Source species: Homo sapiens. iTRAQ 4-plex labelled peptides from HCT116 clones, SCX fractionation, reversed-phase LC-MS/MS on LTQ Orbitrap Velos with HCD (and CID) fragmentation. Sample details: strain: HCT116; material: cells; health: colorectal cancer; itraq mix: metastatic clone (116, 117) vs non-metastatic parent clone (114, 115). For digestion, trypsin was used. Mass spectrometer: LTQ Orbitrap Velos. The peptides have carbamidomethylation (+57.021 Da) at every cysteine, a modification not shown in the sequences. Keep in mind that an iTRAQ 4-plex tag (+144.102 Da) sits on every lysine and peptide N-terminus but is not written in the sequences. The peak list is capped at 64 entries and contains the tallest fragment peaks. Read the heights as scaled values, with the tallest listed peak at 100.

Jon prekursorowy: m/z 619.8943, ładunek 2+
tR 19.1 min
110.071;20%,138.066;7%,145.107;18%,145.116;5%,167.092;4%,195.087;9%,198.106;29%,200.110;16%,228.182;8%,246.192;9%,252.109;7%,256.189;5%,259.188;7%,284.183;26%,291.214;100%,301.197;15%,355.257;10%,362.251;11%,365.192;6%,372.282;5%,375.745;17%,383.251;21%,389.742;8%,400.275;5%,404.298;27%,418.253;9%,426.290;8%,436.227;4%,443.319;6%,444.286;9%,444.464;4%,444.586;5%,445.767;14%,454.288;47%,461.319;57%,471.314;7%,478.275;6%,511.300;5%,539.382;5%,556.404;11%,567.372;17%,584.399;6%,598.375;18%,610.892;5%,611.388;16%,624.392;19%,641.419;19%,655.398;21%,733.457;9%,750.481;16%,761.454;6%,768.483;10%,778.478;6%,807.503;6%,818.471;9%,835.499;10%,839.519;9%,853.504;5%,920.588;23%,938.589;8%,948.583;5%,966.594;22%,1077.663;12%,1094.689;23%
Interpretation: RVALGHGLK
Probability: 0.90
Other contenders: -
PTMs: only the fixed ones; Molecular formula: C50[13C]6H99N17[15N]2O12; Matched intensity: 65%; Bond coverage: 8 of 8; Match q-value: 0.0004; From protein: FACT complex subunit SSRP1 (SSRP1, Q08945); Taxon: Homo sapiens; Order not shown by the fragments: none
Peaks accounted for: 110.071 [immonium H], 167.092 [GH-CO internal], 195.087 [GH internal], 252.109 [GHG internal], 291.214 [y1], 365.192 [LGHG internal], 372.282 [a2], 383.251 [b2-NH3], 389.742 [b6^2+], 400.275 [b2], 404.298 [y2], 418.253 [b7^2+], 443.319 [a3], 454.288 [b3-NH3], 461.319 [y3], 471.314 [b3], 556.404 [a4], 567.372 [b4-NH3], 584.399 [b4], 598.375 [y4], 610.892 [parent-H2O^2+], 611.388 [parent-NH3^2+], 624.392 [b5-NH3], 641.419 [b5], 655.398 [y5], 750.481 [a6], 761.454 [b6-NH3], 768.483 [y6], 778.478 [b6], 807.503 [a7], 818.471 [b7-NH3], 835.499 [b7], 839.519 [y7], 920.588 [a8], 938.589 [y8], 948.583 [b8]